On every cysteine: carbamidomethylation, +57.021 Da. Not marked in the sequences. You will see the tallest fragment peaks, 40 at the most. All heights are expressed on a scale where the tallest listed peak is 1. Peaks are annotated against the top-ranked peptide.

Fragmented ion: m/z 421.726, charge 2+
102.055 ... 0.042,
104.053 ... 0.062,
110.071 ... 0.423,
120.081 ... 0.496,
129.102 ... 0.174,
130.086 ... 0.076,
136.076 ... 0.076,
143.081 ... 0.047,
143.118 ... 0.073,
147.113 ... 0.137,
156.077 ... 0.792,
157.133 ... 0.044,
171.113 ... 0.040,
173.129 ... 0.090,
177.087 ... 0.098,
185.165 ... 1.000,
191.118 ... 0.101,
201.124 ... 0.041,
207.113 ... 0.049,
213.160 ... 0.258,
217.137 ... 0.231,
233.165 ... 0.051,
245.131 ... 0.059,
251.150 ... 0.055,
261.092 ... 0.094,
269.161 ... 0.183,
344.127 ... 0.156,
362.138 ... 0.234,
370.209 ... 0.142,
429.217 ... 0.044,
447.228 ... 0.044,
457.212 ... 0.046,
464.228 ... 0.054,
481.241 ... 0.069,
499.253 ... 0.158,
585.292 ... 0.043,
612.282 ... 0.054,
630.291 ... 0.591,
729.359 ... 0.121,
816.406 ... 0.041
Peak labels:
156.077: y1+
269.161: y2+
370.209: y3+
499.253: y4+
630.291: y5+
729.359: y6+
213.160: b2+
251.150: y2-H2O+
481.241: y4-H2O+
612.282: y5-H2O+
185.165: a2+
261.092: ME internal
344.127: MET-H2O internal
362.138: MET internal
102.055: imm. E
104.053: imm. M
110.071: imm. H
Assignment: LVMETIH, 99%
Mods: none
Chemical formula: C37H63N9O11S
Theoretical neutral mass: 841.4368 Da
Intensity explained: 67%
Bond coverage: 6 of 6
Observed mass: 841.437 Da
Termini: one end was not made by the enzyme

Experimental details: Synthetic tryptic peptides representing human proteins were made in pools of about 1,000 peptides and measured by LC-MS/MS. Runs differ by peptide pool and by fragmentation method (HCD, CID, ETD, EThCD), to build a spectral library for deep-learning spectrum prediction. Sample conditions: run type: standard; material: synthetic tryptic peptide pool. Spectra from Orbitrap Fusion ETD, fragmentation method HCD. The peptides are synthetic standards.